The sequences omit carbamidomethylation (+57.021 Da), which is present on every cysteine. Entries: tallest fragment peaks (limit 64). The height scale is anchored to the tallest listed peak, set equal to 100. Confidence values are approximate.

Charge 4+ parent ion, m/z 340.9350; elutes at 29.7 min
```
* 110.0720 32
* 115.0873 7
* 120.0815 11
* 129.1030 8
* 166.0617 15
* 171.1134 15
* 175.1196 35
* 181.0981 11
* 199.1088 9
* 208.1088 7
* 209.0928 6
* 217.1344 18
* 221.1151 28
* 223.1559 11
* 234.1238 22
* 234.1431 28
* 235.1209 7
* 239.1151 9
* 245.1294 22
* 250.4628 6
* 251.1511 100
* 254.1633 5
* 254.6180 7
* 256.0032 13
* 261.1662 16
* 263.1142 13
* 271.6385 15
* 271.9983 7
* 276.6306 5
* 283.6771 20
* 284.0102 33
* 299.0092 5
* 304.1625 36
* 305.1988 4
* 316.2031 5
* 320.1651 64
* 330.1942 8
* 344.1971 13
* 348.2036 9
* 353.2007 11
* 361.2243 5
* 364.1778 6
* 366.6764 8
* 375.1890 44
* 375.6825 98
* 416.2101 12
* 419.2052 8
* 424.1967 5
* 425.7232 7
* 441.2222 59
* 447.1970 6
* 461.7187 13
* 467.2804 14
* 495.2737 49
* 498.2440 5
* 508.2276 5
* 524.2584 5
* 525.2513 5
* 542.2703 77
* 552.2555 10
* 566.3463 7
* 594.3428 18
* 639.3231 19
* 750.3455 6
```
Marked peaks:
110.0720 → imm(H)
120.0815 → imm(F)
171.1134 → internal PT-CO
175.1196 → y_1
181.0981 → internal PT-H2O
199.1088 → internal PT
217.1344 → internal PF-CO
221.1151 → y_3++
223.1559 → a_2
235.1209 → internal HP
239.1151 → internal TH
245.1294 → internal PF
251.1511 → b_2
271.6385 → y_4++
304.1625 → y_2
320.1651 → y_5++
330.1942 → b_3-H2O
344.1971 → internal PFV
348.2036 → b_3
375.1890 → y_6-H2O++
375.6825 → y_6-NH3++
424.1967 → y_3-NH3
441.2222 → y_3
467.2804 → a_4
495.2737 → b_4
524.2584 → y_4-H2O
542.2703 → y_4
566.3463 → a_5
594.3428 → b_5
639.3231 → y_5
Putative peptide: LHPFVQPTHER, 99%
Mods: none | Chemical formula: C62H93N19O16 | Mass error: +4.5 ppm | Backbone bonds with an ion: 9 of 10 | Protein match: Raftlin (RFTN1, Q14699) | Species: Homo sapiens | Precursor neutral mass: 1359.711 Da | Residues whose order the peaks leave open: L1-H2

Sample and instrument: The sample material stems from Homo sapiens. Fragment ions were generated by HCD.